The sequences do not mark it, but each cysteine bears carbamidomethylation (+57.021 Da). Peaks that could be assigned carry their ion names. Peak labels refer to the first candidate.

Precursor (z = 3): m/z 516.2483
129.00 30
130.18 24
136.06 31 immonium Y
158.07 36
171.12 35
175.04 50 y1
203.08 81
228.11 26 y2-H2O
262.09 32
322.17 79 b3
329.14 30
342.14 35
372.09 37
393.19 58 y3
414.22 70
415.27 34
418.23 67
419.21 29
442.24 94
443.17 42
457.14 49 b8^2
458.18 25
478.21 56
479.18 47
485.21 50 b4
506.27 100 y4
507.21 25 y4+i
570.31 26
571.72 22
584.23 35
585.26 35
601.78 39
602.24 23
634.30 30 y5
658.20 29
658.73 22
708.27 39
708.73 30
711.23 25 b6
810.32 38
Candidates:
* LAHYPEDSQLM(+15.99)AR	confident, 99%
Theoretical neutral mass: 1545.7246 Da
Error: -1.0 ppm
Share of listed intensity explained: 31%
Cleavages seen: 7 of 12
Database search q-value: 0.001
Species: Trichodesmium erythraeum
Residues the ladder does not order: L1-H3, P5-E6, D7-S8, M11-A12

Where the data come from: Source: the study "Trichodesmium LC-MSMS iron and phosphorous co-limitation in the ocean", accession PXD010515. Taxonomy: Trichodesmium erythraeum IMS101. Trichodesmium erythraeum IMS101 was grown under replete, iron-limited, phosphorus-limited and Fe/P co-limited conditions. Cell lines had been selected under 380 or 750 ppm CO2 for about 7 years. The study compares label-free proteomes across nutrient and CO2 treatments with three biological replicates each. Experimental condition: strain: IMS101. The protein sample was treated with trypsin for digestion. Instrument for these spectra: Orbitrap Fusion. Fragment tolerance: 0.5 m/z.